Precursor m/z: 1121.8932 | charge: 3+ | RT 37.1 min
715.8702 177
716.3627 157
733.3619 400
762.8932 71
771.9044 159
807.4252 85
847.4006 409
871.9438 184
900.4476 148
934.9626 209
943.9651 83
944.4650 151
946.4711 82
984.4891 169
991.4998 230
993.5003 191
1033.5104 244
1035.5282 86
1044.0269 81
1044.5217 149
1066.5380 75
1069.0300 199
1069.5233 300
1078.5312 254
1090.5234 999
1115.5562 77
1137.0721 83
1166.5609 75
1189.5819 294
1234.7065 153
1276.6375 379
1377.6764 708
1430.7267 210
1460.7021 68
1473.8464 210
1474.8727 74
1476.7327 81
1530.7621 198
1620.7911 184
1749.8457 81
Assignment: LKTEQGGAHFSVSSLAEGSVTSVGSVNPAENFR isolated at M+1 (90%)
Chemical formula: C144H228N42O51
Calculated monoisotopic mass: 3361.6539 Da
Cleavages seen: 14 of 32
Source protein: X-ray repair cross-complementing protein 5 (XRCC5, P13010)
Protein positions: 567-599
Taxon: Homo sapiens
Labelled peaks:
1090.5234  y10
1377.6764  y13
847.4006  y7
733.3619  y6
1276.6375  y12
1069.5233  b10
1189.5819  y11
1078.5312  b22-H2O++
1033.5104  y9
934.9626  b19-H2O++
993.5003  b20++
1620.7911  y16
871.9438  b17++
984.4891  b20-H2O++
771.9044  b15++
944.4650  b19++ M+1
1044.5217  b21++ M+1
900.4476  b18++
1035.5282  b21-NH3++
807.4252  b16++
943.9651  b19++
1137.0721  b23++
946.4711  y8
1749.8457  y17
1044.0269  b21++
1476.7327  y14
1115.5562  p-H2O+++
762.8932  b15-H2O++

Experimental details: Sample from Homo sapiens. The fragmentation method was HCD.